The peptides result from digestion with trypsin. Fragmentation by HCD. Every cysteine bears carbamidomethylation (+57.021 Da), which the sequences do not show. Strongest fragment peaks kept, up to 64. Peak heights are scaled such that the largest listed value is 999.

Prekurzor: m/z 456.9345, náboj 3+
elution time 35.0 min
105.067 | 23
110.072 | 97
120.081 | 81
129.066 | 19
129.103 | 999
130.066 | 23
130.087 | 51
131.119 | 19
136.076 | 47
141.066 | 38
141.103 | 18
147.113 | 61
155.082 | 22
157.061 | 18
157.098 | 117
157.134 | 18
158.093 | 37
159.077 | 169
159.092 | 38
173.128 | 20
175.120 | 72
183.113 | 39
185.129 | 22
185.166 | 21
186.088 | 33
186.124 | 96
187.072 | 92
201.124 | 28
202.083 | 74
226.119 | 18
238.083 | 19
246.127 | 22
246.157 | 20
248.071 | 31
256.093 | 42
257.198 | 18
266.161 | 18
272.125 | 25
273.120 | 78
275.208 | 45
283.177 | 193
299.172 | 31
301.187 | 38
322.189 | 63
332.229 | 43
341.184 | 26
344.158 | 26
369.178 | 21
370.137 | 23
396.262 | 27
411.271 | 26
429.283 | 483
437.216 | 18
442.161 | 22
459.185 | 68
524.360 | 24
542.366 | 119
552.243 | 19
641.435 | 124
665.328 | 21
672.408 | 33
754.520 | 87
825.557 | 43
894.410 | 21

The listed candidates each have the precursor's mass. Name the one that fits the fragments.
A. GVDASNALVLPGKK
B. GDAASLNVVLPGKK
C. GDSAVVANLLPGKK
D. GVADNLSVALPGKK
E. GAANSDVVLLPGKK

Choice A (GVDASNALVLPGKK). Matched fragment ions of the b and y series: 10 for A, 6 for B, 5 for C, 6 for D and 7 for E.

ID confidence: high, 99%
What each peak is:
y1	147.113
y2	275.208
y3	332.229
y4	429.283
y5	542.366
y6	641.435
y7	754.520
y8	825.557
b2	157.098
b3	272.125
y1-NH3	130.087
y2-H2O	257.198
y4-H2O	411.271
a2	129.103
internal AS-H2O	141.066
internal PG	155.082
internal AL-CO	157.134
internal NA-CO	158.093
internal AS	159.077
internal AL	185.129
internal NA	186.088
internal GK	186.124
internal DA	187.072
internal SN	202.083
internal ASN	273.120
internal PGK	283.177
internal NAL	299.172
internal ASNA	344.158
internal LPGK	396.262